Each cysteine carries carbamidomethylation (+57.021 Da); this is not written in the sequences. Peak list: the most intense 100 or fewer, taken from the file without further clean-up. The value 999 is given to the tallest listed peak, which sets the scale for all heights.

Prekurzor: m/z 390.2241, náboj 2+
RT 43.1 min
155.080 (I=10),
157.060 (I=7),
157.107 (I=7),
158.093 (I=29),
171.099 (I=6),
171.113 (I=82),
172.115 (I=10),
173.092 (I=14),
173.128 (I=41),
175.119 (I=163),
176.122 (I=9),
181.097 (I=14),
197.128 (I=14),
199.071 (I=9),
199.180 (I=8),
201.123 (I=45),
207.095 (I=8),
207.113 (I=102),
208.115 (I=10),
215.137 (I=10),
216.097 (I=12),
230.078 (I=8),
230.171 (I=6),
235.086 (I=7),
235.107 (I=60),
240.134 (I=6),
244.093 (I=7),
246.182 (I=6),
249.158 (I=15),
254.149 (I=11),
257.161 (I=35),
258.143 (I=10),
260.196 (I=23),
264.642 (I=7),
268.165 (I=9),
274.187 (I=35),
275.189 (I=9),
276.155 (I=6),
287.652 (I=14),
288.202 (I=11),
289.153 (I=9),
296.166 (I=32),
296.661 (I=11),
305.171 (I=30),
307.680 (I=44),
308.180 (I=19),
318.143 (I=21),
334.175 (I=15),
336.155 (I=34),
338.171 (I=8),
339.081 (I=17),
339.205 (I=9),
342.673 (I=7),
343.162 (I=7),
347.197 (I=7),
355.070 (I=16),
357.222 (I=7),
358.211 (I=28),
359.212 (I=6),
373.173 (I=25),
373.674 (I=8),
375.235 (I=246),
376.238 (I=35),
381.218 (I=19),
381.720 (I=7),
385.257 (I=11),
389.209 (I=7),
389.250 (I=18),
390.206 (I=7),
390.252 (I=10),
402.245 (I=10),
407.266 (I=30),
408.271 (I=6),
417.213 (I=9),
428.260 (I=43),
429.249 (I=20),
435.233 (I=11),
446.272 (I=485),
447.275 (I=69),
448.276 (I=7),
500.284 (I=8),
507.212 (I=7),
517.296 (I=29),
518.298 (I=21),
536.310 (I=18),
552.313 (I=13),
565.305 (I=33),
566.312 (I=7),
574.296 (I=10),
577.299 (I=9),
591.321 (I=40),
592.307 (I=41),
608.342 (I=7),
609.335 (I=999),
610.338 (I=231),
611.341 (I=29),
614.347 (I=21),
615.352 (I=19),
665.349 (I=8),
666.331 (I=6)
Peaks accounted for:
- 175.119: y1 +R
- 274.187: y2 +V
- 375.235: y3 +T
- 446.272: y4 +A
- 609.335: y5 +Y
- 305.171: y5^2
- 171.113: b2 +GI
- 334.175: b3 +Y
- 157.107: y1-H2O
- 158.093: y1-NH3
- 257.161: y2-NH3
- 357.222: y3-H2O
- 358.211: y3-NH3
- 428.260: y4-H2O
- 429.249: y4-NH3
- 591.321: y5-H2O
- 592.307: y5-NH3
- 296.166: y5-H2O^2
- 296.661: y5-NH3^2
- 381.218: precursor-H2O^2
- 155.080: int(AT-H2O)
- 173.092: int(AT)
- 173.128: int(TV-CO)
- 201.123: int(TV)
- 207.113: int(YA-CO)
- 235.107: int(YA)
- 318.143: int(YAT-H2O)
- 336.155: int(YAT)
- 172.115: b2 iso1
- 176.122: y1 iso1
- 208.115: int(YA-CO) iso1
- 275.189: y2 iso1
- 359.212: y3-NH3 iso1
- 376.238: y3 iso1
- 381.720: precursor-H2O^2 iso1
- 447.275: y4 iso1
- 448.276: y4 iso2
- 610.338: y5 iso1
- 611.341: y5 iso2
Rank 1: GIYATVR
Conf.: 99%
Chemical formula: C35H58N10O10
Calculated monoisotopic mass: 778.4337 Da
Matched intensity: 81%
Cleavages seen: 5 of 6
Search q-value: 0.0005
Protein: Small ribosomal subunit protein uS9 (rpsI, O67723)
Cleavage: one end was not made by the enzyme
Stretches of unproven order: G1-I2

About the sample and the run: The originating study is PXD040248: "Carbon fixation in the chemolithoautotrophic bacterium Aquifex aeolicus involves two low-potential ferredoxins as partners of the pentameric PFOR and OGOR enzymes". Sampled organism(s): Aquifex aeolicus. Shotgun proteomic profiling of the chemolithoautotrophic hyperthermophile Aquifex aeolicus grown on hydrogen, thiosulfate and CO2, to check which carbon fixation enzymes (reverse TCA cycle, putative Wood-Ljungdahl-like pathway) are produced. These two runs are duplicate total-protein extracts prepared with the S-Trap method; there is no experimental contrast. The proteins underwent trypsin digestion. How were the spectra acquired? On Q Exactive, using HCD.